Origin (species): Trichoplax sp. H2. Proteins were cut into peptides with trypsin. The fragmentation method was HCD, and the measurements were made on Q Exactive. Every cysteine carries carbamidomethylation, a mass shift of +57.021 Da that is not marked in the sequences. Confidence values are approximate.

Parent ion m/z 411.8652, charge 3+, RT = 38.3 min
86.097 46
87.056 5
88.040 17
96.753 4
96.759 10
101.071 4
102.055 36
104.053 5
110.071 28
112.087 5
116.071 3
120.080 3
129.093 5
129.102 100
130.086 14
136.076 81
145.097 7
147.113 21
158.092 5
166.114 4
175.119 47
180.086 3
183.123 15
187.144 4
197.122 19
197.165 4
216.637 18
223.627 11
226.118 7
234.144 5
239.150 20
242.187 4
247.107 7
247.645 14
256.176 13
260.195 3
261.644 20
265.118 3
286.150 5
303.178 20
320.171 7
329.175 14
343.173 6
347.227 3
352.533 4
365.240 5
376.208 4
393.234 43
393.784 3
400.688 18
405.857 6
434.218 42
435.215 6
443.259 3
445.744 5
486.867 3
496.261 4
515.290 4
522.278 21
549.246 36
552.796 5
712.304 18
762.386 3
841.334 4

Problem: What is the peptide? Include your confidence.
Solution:
1) VRHEYDMQR (confident, 99%)

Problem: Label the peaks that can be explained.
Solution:
88.040: imm D
101.071: imm Q
102.055: imm E
104.053: imm M
110.071: imm H
112.087: imm R-NH3
120.080: b2-NH3(2+)
136.076: imm Y
158.092: y1-NH3
175.119: y1
197.122: b3(2+)
239.150: b2-NH3
256.176: b2
261.644: b4(2+)
286.150: y2-NH3
303.178: y2
343.173: b5(2+)
365.240: a3
376.208: b3-NH3
393.234: b3
400.688: b6(2+)
405.857: parent-H2O(3+)
434.218: y3
522.278: b4
549.246: y4
712.304: y5

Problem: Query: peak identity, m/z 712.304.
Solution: m/z 712.304 represents y5, namely the last 5 residues (YDMQR), charge 1+.